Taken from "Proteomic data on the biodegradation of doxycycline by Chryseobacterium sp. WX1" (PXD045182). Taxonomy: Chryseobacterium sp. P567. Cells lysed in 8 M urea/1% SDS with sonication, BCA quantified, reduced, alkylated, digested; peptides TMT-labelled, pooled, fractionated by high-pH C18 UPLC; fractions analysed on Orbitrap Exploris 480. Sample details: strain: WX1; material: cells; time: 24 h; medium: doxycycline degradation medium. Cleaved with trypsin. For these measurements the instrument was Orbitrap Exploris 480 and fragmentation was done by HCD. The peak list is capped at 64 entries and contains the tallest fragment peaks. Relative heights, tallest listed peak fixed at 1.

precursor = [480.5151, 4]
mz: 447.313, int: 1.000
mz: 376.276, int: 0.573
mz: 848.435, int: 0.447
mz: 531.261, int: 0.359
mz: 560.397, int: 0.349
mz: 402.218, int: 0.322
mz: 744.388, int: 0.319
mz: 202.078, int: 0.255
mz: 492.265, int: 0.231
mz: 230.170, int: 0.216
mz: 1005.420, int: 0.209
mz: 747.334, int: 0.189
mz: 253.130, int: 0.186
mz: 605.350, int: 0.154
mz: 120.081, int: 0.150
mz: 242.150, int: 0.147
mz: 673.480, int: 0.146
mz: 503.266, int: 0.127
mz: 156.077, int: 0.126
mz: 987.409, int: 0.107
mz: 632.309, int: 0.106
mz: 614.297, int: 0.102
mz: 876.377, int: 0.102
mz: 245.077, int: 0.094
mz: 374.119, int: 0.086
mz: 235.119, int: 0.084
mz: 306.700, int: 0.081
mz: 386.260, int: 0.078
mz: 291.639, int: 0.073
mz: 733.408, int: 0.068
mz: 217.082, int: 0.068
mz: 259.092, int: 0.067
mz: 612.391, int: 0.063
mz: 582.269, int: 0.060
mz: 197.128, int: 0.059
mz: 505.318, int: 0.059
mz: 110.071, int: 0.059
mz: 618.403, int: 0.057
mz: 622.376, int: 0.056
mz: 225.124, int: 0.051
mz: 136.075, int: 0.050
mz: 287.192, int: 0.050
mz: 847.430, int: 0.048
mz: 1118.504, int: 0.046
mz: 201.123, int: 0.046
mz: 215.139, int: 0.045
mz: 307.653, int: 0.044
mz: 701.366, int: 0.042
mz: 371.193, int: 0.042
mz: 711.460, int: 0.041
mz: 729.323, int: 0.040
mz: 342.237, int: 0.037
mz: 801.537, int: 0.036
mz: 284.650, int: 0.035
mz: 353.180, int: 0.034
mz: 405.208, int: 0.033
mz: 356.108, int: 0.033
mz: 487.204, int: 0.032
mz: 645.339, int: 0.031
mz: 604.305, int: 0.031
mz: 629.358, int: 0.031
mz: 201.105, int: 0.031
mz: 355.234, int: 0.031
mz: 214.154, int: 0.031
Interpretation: [+229.1629]-GDETDEELQLLAK[+229.1629], probability 0.99
Precursor mass error: +0.6 ppm | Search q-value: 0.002 | Neutral mass: 1918.031 Da | Residues the ladder does not order: none
Marked peaks:
mz: 447.313, int: 1.000 <y2+>
mz: 376.276, int: 0.573 <y1+>
mz: 848.435, int: 0.447 <unassigned>
mz: 531.261, int: 0.359 <b3+>
mz: 560.397, int: 0.349 <y3+>
mz: 402.218, int: 0.322 <b2+>
mz: 744.388, int: 0.319 <unassigned>
mz: 202.078, int: 0.255 <unassigned>
mz: 492.265, int: 0.231 <unassigned>
mz: 230.170, int: 0.216 <whole tag>
mz: 1005.420, int: 0.209 <b7+>
mz: 747.334, int: 0.189 <b5+>
mz: 253.130, int: 0.186 <unassigned>
mz: 605.350, int: 0.154 <unassigned>
mz: 120.081, int: 0.150 <unassigned>
mz: 242.150, int: 0.147 <internal-LQ>
mz: 673.480, int: 0.146 <y4+>
mz: 503.266, int: 0.127 <a3+>
mz: 156.077, int: 0.126 <unassigned>
mz: 987.409, int: 0.107 <b7-H2O+>
mz: 632.309, int: 0.106 <b4+>
mz: 614.297, int: 0.102 <b4-H2O+>
mz: 876.377, int: 0.102 <b6+>
mz: 245.077, int: 0.094 <internal-DE>
mz: 374.119, int: 0.086 <internal-DEE>
mz: 235.119, int: 0.084 <unassigned>
mz: 306.700, int: 0.081 <unassigned>
mz: 386.260, int: 0.078 <unassigned>
mz: 291.639, int: 0.073 <unassigned>
mz: 733.408, int: 0.068 <unassigned>
mz: 217.082, int: 0.068 <internal-TD>
mz: 259.092, int: 0.067 <internal-EE>
mz: 612.391, int: 0.063 <unassigned>
mz: 582.269, int: 0.060 <unassigned>
mz: 197.128, int: 0.059 <unassigned>
mz: 505.318, int: 0.059 <unassigned>
mz: 110.071, int: 0.059 <unassigned>
mz: 618.403, int: 0.057 <unassigned>
mz: 622.376, int: 0.056 <unassigned>
mz: 225.124, int: 0.051 <unassigned>
mz: 136.075, int: 0.050 <unassigned>
mz: 287.192, int: 0.050 <b1+>
mz: 847.430, int: 0.048 <unassigned>
mz: 1118.504, int: 0.046 <b8+>
mz: 201.123, int: 0.046 <unassigned>
mz: 215.139, int: 0.045 <unassigned>
mz: 307.653, int: 0.044 <unassigned>
mz: 701.366, int: 0.042 <unassigned>
mz: 371.193, int: 0.042 <internal-ELQ>
mz: 711.460, int: 0.041 <unassigned>
mz: 729.323, int: 0.040 <b5-H2O+>
mz: 342.237, int: 0.037 <unassigned>
mz: 801.537, int: 0.036 <y5+>
mz: 284.650, int: 0.035 <unassigned>
mz: 353.180, int: 0.034 <internal-ELQ-H2O>
mz: 405.208, int: 0.033 <unassigned>
mz: 356.108, int: 0.033 <internal-DEE-H2O>
mz: 487.204, int: 0.032 <internal-DEEL>
mz: 645.339, int: 0.031 <unassigned>
mz: 604.305, int: 0.031 <unassigned>
mz: 629.358, int: 0.031 <unassigned>
mz: 201.105, int: 0.031 <unassigned>
mz: 355.234, int: 0.031 <internal-LQL>
mz: 214.154, int: 0.031 <internal-LQ-CO>